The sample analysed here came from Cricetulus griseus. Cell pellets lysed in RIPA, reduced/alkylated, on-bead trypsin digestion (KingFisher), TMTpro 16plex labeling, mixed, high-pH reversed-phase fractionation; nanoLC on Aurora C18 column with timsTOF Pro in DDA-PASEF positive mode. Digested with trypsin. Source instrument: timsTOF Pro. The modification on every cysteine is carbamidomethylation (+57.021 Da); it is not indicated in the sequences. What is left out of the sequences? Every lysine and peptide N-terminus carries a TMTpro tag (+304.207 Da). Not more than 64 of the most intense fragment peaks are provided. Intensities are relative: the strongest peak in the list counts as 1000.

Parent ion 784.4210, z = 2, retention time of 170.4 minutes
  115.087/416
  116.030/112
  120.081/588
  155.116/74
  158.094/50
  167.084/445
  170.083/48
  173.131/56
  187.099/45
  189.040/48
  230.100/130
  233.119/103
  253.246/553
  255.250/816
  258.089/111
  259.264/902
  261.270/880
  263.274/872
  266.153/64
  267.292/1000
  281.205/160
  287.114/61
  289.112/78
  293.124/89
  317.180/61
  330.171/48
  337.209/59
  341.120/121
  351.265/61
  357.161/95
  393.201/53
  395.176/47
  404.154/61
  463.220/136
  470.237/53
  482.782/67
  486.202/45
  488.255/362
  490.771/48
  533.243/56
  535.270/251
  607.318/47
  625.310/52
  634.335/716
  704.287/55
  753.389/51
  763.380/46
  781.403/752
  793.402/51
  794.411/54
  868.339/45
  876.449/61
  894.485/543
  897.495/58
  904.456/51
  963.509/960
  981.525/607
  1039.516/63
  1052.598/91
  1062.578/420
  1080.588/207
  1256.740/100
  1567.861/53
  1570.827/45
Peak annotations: y4+ at 488.255; b2+ at 535.270; b3+ at 634.335; b4+ at 781.403; b5+ at 894.485; b6+ at 981.525; b7+ at 1080.588; b4-H2O+ at 763.380; b6-H2O+ at 963.509; b7-H2O+ at 1062.578; a7+ at 1052.598; int(VPC) at 357.161; imm. F at 120.081
Putative IDs: {"DDVFLSVPCVL": "99%"}
PTMs: only the fixed ones
Intensity explained: 39%
Backbone bonds with an ion: 6 of 10
Specificity: one end was not made by the enzyme